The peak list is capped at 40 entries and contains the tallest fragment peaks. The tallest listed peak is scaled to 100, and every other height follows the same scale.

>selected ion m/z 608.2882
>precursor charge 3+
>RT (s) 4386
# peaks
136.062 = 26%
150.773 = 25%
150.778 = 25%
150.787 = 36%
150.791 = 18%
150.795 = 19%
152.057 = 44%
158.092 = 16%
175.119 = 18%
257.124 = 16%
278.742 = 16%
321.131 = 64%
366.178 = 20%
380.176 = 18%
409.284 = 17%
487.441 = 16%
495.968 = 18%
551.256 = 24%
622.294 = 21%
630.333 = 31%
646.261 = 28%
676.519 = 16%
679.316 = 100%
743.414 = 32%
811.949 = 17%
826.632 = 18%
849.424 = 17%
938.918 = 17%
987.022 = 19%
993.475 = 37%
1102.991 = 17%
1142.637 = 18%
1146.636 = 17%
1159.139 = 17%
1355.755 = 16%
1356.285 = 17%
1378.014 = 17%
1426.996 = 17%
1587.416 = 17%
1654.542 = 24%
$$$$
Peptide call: NAAQM[Oxidation]NLAGSGLGAFNDR
Confidence: good
Not ruled out: none in contention
Elemental formula: C74H119N25O27S
Error: -0.0 ppm
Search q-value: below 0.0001
Neutral mass: 1821.843 Da
Residues whose order the peaks leave open: N1-A3, Q4-N6, L7-A8, G9-S10, G11-L12, F15-D17
Fragment ions: 158.092 = a2, 175.119 = y1, 257.124 = b3, 551.256 = y4, 622.294 = y5, 646.261 = b6, 679.316 = y6, 849.424 = y8, 993.475 = y10

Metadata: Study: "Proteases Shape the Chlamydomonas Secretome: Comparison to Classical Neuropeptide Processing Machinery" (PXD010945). This sample is of Chlamydomonas reinhardtii origin. Sample details: material: soluble secretome of mating gametes; extract: SDS-PAGE gel slice, tryptic digest. Proteolytic enzyme: trypsin. The data come from Orbitrap Fusion.